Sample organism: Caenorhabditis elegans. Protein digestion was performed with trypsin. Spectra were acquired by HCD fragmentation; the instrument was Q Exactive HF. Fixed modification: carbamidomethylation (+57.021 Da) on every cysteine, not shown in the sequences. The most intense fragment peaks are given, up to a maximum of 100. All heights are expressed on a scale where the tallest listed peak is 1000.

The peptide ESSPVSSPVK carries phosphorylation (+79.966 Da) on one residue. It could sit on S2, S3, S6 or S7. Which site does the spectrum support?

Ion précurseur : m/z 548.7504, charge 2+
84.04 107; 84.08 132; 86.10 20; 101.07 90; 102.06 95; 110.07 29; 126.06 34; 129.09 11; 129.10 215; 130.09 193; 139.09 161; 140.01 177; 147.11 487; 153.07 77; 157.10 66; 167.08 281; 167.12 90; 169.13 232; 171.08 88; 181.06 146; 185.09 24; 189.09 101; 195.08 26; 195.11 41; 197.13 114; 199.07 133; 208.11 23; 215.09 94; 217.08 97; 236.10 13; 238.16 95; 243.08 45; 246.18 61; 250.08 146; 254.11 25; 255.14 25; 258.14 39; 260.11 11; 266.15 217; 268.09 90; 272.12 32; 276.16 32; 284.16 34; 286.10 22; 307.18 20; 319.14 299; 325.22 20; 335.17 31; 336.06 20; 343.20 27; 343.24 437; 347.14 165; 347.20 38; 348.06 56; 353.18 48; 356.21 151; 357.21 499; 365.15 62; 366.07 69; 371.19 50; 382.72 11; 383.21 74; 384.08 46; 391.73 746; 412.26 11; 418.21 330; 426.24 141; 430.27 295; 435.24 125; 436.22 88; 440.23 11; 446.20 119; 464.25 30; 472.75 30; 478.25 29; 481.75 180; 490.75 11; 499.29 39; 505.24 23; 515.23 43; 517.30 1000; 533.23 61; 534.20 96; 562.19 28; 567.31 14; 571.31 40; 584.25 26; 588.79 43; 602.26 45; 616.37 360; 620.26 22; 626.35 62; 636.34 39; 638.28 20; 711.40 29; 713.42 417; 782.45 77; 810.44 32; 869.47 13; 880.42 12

Judged by b2 at 217.08 and y8 at 880.42, the fit is to S3 and not to S2. Checked against y7++ at 357.21, y5 at 517.30 and y7 at 713.42: S3 fits, no fit for S6. The fragment evidence, y7++ at 357.21, y5 at 517.30 and y7 at 713.42, agrees with S3 but not with S7. The site of modification is S3; the peptide is ESS(ph)PVSSPVK.

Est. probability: 99%
Explained peaks: 147.11 -> y1, 246.18 -> y2, 343.24 -> y3, 430.27 -> y4, 517.30 -> y5, 616.37 -> y6, 713.42 -> y7, 357.21 -> y7++, 880.42 -> y8, 217.08 -> b2, 384.08 -> b3, 129.10 -> y1-H2O, 130.09 -> y1-NH3, 325.22 -> y3-H2O, 412.26 -> y4-H2O, 499.29 -> y5-H2O, 782.45 -> y8-H3PO4, 391.73 -> y8-H3PO4++, 869.47 -> y9-H3PO4, 435.24 -> y9-H3PO4++, 199.07 -> b2-H2O, 286.10 -> b3-H3PO4, 366.07 -> b3-H2O, 562.19 -> b5-H2O, 102.06 -> a1, 189.09 -> a2, 157.10 -> internal-SP-CO, 167.08 -> internal-SP-H2O, 169.13 -> internal-PV-CO, 185.09 -> internal-SP, 197.13 -> internal-PV, 254.11 -> internal-SSP-H2O, 266.15 -> internal-PVS-H2O, 272.12 -> internal-SSP, 284.16 -> internal-PVS, 371.19 -> internal-PVSS, 567.31 -> internal-PVSSPV, 84.04 -> immonium E-H2O, 84.08 -> immonium K-NH3